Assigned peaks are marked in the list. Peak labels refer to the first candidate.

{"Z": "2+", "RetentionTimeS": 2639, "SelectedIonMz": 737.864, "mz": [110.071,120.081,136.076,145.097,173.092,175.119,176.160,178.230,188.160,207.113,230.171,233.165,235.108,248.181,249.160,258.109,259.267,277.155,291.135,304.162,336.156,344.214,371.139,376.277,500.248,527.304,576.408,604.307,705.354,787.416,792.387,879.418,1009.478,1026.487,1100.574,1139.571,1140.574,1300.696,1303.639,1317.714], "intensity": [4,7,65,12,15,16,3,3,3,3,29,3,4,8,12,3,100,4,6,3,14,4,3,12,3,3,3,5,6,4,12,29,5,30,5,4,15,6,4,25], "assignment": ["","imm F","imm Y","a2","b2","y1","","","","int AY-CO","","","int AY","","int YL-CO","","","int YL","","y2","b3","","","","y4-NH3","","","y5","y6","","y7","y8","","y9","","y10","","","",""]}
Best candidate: TAYLFSSTSNVER
Confidence in the match: confident, 99%
Molecular formula: C64H99N17O23
Share of listed intensity explained: 49%
Bonds covered: 9 of 12
Source protein: Uncharacterized zinc protease YmfH (ymfH, O31766)
Location: 102-114
Species: Bacillus subtilis
Observed mass: 1473.713 Da

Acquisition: The biological source of the sample is Bacillus subtilis PY79. The sample: strain: PY79; material: mature spores; extract: high pH reversed-phase peptide fraction; fraction: 2. Peptides were produced with trypsin as the protease. Measurements were performed with Orbitrap Fusion as the instrument.